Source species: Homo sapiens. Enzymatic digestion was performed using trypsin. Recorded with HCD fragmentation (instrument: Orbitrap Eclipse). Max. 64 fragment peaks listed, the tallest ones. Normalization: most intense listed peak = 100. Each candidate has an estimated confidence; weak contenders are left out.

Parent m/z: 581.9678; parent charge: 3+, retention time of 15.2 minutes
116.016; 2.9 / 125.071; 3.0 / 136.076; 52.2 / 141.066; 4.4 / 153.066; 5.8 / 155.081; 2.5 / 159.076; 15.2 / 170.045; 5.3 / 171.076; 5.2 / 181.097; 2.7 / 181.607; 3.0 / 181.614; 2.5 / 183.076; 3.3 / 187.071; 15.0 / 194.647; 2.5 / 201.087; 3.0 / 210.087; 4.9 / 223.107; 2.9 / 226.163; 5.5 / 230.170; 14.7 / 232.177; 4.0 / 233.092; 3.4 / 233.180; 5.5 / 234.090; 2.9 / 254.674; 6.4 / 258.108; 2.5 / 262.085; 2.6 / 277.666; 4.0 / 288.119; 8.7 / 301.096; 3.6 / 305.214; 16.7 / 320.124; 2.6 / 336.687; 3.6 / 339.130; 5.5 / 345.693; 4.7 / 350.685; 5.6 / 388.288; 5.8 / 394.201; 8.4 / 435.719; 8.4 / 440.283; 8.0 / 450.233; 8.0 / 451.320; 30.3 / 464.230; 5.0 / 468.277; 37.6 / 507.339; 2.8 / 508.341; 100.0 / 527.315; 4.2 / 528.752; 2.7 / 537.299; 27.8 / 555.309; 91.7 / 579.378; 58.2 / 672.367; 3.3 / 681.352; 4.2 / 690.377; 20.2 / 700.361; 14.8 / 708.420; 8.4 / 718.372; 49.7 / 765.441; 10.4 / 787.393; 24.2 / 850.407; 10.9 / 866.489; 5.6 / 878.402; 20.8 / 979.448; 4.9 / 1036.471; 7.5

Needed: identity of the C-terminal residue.
Lysine, symbol K.

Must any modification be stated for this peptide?
Modified: yes (a TMTpro tag on the N-terminus, carbamidomethylation on C4 and a TMTpro tag on K10).

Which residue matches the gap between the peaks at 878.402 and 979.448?
Spacing 101.046 -> threonine (T), residue mass 101.048.

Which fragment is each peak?
y1+ 451.320
y1++ 226.163
y2+ 508.341
y2++ 254.674
y3+ 579.378
y4+ 708.420
y5+ 765.441
y6+ 866.489
b1+ 468.277
b2+ 555.309
b3+ 718.372
b4+ 878.402
b5+ 979.448
b6+ 1036.471
b2-H2O+ 537.299
b3-H2O+ 700.361
a1+ 440.283
a2+ 527.315
a3+ 690.377
a4+ 850.407
int(TG-H2O) 141.066
int(TG) 159.076
int(EA-H2O) 183.076
int(GE) 187.071
int(EA) 201.087
int(C[+57.0215]T-CO) 234.090
int(GEA) 258.108
int(C[+57.0215]T) 262.085
int(TGE) 288.119
Imm-Y 136.076
tag ion 305.214

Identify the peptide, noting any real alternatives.
[+304.2071]-YSYC[+57.0215]TGEAGK[+304.2071] (0.99)

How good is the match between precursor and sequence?
Compared with the calculated m/z (581.9671), the error amounts to +1.2 ppm.

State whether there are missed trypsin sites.
Zero missed sites.

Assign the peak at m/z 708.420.
That peak, m/z 708.420, is y4+: the last 4 residues (EAGK), charge 1+.

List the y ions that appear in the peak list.
y1, y2, y3, y4, y5 and y6.